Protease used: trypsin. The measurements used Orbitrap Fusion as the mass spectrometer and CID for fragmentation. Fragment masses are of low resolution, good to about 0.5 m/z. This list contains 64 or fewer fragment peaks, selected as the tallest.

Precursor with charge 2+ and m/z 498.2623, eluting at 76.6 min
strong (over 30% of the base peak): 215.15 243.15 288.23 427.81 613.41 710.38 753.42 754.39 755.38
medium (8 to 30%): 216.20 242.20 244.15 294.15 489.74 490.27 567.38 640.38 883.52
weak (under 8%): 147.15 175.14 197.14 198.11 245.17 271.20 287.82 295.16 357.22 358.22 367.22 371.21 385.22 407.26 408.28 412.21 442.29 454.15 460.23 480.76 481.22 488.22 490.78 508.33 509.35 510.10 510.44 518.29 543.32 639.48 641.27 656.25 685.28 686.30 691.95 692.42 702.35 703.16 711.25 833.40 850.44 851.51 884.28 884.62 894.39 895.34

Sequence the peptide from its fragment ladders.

The precursor is at m/z 498.2623, its charge is 2+, and its neutral mass is 994.510 Da.

y ladder as read from the C-terminus, with water plus a proton (19.018) as the base:
y1 147.15: +128.13 = K/Q
y2 294.15: +147.00 = F
y3 407.26: +113.11 = L/I
y4 508.33: +101.07 = T
y5 639.48: +131.15 = M
y6 753.42: +113.94 = N
Between the last y ion and the whole peptide (MH+): 242.10 = tentatively E + L/I, or K/Q + N, order unknown

b series, read from the N-terminus, starting from a proton (1.007):
b2 243.15: +242.14 = tentatively E + L/I, or K/Q + N, order unknown
b3 357.22: +114.07 = N
b4 488.22: +131.00 = M
b6 702.35: +214.13 = tentatively D + V, or L/I + T, order unknown
Beyond the last b ion, up to the whole peptide (MH+, less water): 275.16 = tentatively C(+57.02) + D, or F + K/Q, or K/Q + M(+15.99), order unknown

Putting the steps together: <242.14>NMTLF(K/Q). This is not a full sequence. Mass does not tell L from I, so L stands for either.

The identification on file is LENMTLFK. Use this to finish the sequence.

242.14 Da is LE, whose residues add up to 242.127.
Its calculated mass is 994.516 Da, and the precursor gives 994.510.

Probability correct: 99%
Peak labels: 147.15 y1, 215.15 a2, 243.15 b2, 294.15 y2, 357.22 b3, 407.26 y3, 460.23 a4, 488.22 b4, 508.33 y4, 639.48 y5, 685.28 b6-NH3, 702.35 b6, 753.42 y6